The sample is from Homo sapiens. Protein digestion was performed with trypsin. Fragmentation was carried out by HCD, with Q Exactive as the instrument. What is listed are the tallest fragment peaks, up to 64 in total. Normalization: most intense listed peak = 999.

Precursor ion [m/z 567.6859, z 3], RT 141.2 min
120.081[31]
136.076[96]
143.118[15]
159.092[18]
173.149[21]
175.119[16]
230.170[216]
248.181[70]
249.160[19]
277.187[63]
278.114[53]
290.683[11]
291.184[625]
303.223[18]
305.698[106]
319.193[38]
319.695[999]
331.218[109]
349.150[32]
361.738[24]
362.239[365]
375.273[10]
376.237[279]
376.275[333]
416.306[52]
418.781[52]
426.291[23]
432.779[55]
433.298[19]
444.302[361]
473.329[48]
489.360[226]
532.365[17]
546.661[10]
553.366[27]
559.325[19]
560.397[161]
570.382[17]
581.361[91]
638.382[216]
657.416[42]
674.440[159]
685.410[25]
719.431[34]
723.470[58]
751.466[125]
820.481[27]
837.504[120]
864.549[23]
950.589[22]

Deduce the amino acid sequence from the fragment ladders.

Precursor (3+) at m/z 567.6859: neutral mass 1700.036 Da.

y ladder from the C-terminus, baseline water + proton = 19.018:
y1 376.275: +357.257 = K(+229.16)
y2 489.360: +113.085 = L/I
y3 560.397: +71.037 = A
y4 674.440: +114.043 = N
y5 837.504: +163.064 = Y
y6 950.589: +113.085 = L/I
Gap between the last y ion and the whole peptide (MH+): 750.45 = an unresolved gap

b-ion series, N-terminus onward, starting at 1.007 (a proton):
b1 331.218: +330.211 = T with the terminal +229.16
b2 444.302: +113.084 = L/I
b3 581.361: +137.059 = H
b4 638.382: +57.021 = G
b5 751.466: +113.084 = L/I
b6 864.549: +113.083 = L/I

[TMT6plex]-TIHGLIYNALK[TMT6plex], calculated mass 1700.039 Da, is the peptide that was matched. These steps cannot tell L from I.

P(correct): 99%
Peaks accounted for: 376.275 = y1 | 489.360 = y2 | 560.397 = y3 | 674.440 = y4 | 837.504 = y5 | 950.589 = y6 | 331.218 = b1 | 444.302 = b2 | 581.361 = b3 | 291.184 = b3^2+ | 638.382 = b4 | 319.695 = b4^2+ | 751.466 = b5 | 376.237 = b5^2+ | 864.549 = b6 | 432.779 = b6^2+ | 657.416 = y4-17 | 820.481 = y5-17 | 426.291 = b2-18 | 303.223 = a1 | 416.306 = a2 | 553.366 = a3 | 723.470 = a5 | 278.114 = int. YN | 349.150 = int. YNA | 136.076 = imm. Y | 230.170 = intact tag